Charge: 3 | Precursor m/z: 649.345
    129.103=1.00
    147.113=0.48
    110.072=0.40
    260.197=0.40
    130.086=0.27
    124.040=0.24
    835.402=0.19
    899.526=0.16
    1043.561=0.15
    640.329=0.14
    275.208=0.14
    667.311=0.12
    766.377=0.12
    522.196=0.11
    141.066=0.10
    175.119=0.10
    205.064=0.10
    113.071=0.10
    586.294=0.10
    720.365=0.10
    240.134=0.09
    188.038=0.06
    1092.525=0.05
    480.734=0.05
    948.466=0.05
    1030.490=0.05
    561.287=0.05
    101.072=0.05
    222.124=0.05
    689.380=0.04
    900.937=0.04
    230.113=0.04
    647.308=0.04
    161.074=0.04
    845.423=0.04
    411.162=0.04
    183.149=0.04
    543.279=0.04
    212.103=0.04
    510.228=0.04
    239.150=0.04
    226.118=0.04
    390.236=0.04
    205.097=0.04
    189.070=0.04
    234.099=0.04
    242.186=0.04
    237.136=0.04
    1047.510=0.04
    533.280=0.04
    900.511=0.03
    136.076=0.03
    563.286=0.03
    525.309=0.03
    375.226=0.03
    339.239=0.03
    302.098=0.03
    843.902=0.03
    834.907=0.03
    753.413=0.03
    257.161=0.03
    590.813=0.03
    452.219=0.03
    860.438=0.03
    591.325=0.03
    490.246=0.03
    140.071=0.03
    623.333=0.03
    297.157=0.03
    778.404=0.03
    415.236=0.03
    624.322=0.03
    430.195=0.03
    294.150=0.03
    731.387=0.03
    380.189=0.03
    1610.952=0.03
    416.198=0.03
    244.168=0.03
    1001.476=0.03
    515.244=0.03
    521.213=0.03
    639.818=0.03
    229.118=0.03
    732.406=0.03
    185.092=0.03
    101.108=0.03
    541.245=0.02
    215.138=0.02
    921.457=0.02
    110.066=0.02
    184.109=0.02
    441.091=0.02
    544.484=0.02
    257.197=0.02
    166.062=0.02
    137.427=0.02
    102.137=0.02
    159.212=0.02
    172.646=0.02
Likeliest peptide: KQGTHDVHGSPLKADDIK
How sure: 90%
Next best: none
Mods: none; Calculated mass: 1945.0017 Da; Matched intensity: 64%; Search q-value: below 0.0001; Protein match: Transketolase (NCU01328, F5HDV2); Residues: 258-275; Organism: Neurospora crassa; Measured neutral mass: 1945.013 Da; Residues whose order the peaks leave open: K1-Q2, G3-T4, H5-D6, P11-L12
Fragment matches: y1 +K at 147.113, y2 +I at 260.197, y3 +D at 375.226, y4 +D at 490.246, y5 +A at 561.287, y6 +K at 689.380, y8 +PL at 899.526, y10 +GS at 1043.561, y11 2+ +H at 590.813, y16 2+ at 845.423, b2 +KQ at 257.161, b4 +GT at 415.236, b6 +HD at 667.311, b7 +V at 766.377, b8 2+ +H at 452.219, b9 2+ +G at 480.734, b10 +S at 1047.510, b16 2+ at 843.902, y1-H2O at 129.103, y1-NH3 at 130.086, y2-H2O at 242.186, y5-H2O at 543.279, y17-NH3 2+ at 900.937, b2-H2O at 239.150, b2-NH3 at 240.134, b3-NH3 at 297.157, b10-NH3 at 1030.490, b10-H2O 2+ at 515.244, b14-NH3 2+ at 720.365, b16-H2O 2+ at 834.907, b16-NH3 2+ at 835.402, a1 at 101.108, internal-SP at 185.092, internal-DI at 229.118, internal-VH at 237.136, internal-ADD at 302.098, internal-PLK at 339.239, internal-GTHD at 411.162, internal-KADD at 430.195, internal-PLKADD at 640.329, Q immonium at 101.072, H immonium at 110.072

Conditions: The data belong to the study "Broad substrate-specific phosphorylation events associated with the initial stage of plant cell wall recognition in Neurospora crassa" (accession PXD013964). The sample comes from Neurospora crassa. Experimental condition: strain: FGSC 2489; genotype: wild type; medium: Vogel's salts, pre-grown on 2% sucrose; treatment: D-galacturonic acid + L-rhamnose; dose: 1 mM each; time: 2 minute. Digestion: trypsin. Tandem mass spectra were obtained on Q Exactive.